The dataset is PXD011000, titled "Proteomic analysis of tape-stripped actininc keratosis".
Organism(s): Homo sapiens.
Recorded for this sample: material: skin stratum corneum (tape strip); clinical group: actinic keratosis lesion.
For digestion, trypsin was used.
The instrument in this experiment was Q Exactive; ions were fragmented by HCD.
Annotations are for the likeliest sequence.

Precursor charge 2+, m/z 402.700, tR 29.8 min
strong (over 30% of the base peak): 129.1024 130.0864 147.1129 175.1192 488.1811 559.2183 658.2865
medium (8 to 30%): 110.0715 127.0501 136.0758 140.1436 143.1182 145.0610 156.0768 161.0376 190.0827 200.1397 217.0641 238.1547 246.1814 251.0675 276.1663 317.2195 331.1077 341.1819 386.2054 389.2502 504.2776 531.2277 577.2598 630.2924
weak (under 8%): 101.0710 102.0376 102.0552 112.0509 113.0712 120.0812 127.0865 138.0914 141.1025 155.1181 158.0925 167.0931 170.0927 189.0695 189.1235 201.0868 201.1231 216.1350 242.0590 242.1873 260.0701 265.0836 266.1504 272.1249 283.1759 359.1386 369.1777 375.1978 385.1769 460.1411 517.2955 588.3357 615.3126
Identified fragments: 102.0552 (imm(E)), 129.1024 (y1-H2O), 130.0864 (y1-NH3), 147.1129 (y1), 189.0695 (a2), 201.0868 (int(AE)), 217.0641 (b2), 246.1814 (y2), 272.1249 (int(AAE)), 317.2195 (y3), 359.1386 (b4), 488.1811 (b5), 517.2955 (y5), 559.2183 (b6), 588.3357 (y6), 630.2924 (a7), 658.2865 (b7)
Sequences that fit: {"M(+15.99)S(-18.01)AAEAVK": "90%"}
Formula: C33H57N9O12S; Monoisotopic mass: 803.3847 Da; Cleavages seen: 6 of 7; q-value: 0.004; From protein: Desmoplakin (DSP, P15924); Position in protein: 2707-2714; Protein's organism: Homo sapiens